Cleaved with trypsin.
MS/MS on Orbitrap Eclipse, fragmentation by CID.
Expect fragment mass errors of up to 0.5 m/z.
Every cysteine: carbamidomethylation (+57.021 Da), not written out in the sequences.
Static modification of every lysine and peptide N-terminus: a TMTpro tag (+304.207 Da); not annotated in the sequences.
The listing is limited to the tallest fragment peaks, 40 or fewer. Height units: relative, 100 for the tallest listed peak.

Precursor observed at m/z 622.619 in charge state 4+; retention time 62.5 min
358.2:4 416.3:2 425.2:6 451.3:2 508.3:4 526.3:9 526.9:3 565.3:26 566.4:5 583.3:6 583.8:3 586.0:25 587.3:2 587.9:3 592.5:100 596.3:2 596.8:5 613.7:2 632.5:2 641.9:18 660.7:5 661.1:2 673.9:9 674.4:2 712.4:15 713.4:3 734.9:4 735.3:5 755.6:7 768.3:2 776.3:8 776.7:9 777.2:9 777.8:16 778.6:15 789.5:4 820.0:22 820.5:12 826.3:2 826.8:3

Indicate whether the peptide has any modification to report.
No, none.

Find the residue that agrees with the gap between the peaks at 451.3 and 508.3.
Delta = 57.0; match: glycine (G) (residue mass 57.0).

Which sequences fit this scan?
AGVSKPVVYEHFGGK 99%

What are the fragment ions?
y1 451.3
y2 508.3
y3 565.3
y4 712.4
b5(2+) 526.3
b8(2+) 673.9
b9(2+) 755.6
b10(2+) 820.0
b11(3+) 592.5
b12(3+) 641.9
y3+i 566.4
y4+i 713.4

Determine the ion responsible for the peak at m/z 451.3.
The peak at m/z 451.3 is the ion y1, which here means the last residue (K), charge 1+.

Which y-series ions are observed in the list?
y1, y2, y3 and y4.